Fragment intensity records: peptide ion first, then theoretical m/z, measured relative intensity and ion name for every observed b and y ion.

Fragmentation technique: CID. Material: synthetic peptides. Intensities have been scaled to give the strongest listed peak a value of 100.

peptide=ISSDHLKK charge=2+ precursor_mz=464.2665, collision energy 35
147.11 19 y1
201.12 30 b2
263.18 6 y4++
270.62 6 b5++
275.21 10 y2
288.16 2 b3
320.69 1 y5++
364.21 28 y6++
388.29 9 y3
391.21 4 b7++
403.18 40 b4
407.72 100 y7++
525.35 58 y4
540.24 13 b5
640.38 13 y5
653.33 33 b6
727.41 80 y6
781.42 65 b7
814.44 58 y7

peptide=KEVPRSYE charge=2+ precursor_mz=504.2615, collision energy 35
258.14 8 b2
311.12 3 y2
326.16 2 y5++
357.21 24 b3
375.69 2 y6++
430.73 12 b7++
440.21 3 y7++
554.26 3 y4
610.37 2 b5
651.31 100 y5
697.40 1 b6
750.38 77 y6
860.46 2 b7
879.42 99 y7

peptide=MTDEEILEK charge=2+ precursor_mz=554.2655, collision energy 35
233.10 21 b2
276.16 7 y2
348.12 4 b3
389.24 16 y3
438.22 2 y7++
477.16 5 b4
488.75 5 y8++
502.32 10 y4
606.21 5 b5
631.37 14 y5
719.29 6 b6
760.41 16 y6
832.38 5 b7
875.44 100 y7
961.42 6 b8
976.48 45 y8

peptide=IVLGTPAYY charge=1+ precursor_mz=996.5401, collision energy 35
345.14 13 y2
484.31 5 b5
513.23 100 y4
614.28 6 y5
652.40 7 b7
671.30 7 y6
784.39 27 y7
815.47 33 b8